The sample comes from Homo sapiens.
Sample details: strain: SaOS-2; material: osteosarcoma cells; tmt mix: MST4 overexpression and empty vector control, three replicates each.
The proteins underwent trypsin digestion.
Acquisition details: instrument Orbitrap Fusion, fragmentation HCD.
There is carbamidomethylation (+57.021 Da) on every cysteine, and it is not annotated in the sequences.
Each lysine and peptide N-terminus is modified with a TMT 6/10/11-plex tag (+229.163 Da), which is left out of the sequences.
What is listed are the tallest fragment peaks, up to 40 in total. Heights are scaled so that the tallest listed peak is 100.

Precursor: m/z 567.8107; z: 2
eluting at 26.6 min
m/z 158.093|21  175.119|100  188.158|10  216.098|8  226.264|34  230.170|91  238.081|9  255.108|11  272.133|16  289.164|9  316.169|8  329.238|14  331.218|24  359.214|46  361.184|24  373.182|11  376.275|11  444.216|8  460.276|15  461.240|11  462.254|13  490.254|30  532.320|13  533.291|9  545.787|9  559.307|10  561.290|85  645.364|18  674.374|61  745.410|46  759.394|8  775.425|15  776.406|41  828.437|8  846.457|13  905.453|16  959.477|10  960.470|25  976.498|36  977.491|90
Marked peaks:
y1 +R 175.119
y2 +N 289.164
y6 645.364
y7 +M 776.406
b1 +E 359.214
b2 +M 490.254
b3 +A 561.290
b4 +L 674.374
b5 +A 745.410
b6 +T 846.457
y1-NH3 158.093
y2-NH3 272.133
y3-NH3 373.182
y4-NH3 444.216
a1 331.218
a2 462.254
a3 533.291
int TN 216.098
int MAL 316.169
intact tag 230.170
Candidates, best first:
#1 EMALATNR	secure, 99%
Modified residues: only the fixed ones; Molecular formula: C44[13C]4H84N13[15N]O15S; Calculated monoisotopic mass: 1133.6066 Da; Mass error: +0.2 ppm; Explained intensity: 63%; Bonds covered: 7 of 7; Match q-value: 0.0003; Organism: Homo sapiens; Stretches of unproven order: none